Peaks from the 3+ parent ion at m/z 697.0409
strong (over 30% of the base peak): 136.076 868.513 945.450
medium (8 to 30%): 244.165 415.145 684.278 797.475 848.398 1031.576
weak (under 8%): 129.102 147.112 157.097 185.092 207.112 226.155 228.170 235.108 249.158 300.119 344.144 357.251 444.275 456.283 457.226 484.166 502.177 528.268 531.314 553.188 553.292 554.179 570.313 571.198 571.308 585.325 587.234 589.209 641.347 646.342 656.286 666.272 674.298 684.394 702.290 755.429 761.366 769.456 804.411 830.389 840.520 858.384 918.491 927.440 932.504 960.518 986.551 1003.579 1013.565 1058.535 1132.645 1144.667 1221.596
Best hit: VKLDDLLAYLPSDDSSLPK
Estimated probability: 99%
Runners-up: -
Formula: C94H153N21O32
Monoisotopic mass: 2088.0991 Da
Share of listed intensity explained: 81%
Backbone bonds with an ion: 15 of 18
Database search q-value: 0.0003
Order not fixed by the main ion series: V1-K2, L3-D4
Explained peaks:
147.112: y(1)
244.165: y(2)
357.251: y(3)
531.314: y(5)
646.342: y(6)
761.366: y(7)
848.398: y(8)
945.450: y(9)
1058.535: y(10)
1221.596: y(11)
228.170: b(2)
456.283: b(4)
571.308: b(5)
684.394: b(6)
797.475: b(7)
868.513: b(8)
1031.576: b(9)
1144.667: b(10)
129.102: y(1)-H2O
226.155: y(2)-H2O
830.389: y(8)-H2O
927.440: y(9)-H2O
553.292: b(5)-H2O
1013.565: b(9)-H2O
840.520: a(8)
1003.579: a(9)
157.097: internal-PS-CO
185.092: internal-PS
207.112: internal-AY-CO
235.108: internal-AY
300.119: internal-PSD
344.144: internal-LDD
415.145: internal-PSDD
457.226: internal-LDDL
502.177: internal-PSDDS
589.209: internal-PSDDSS
136.076: immonium Y

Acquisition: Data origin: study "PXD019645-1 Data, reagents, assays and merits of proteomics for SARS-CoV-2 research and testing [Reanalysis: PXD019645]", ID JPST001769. The protein sample was treated with trypsin for digestion. Instrument = Orbitrap Fusion Lumos.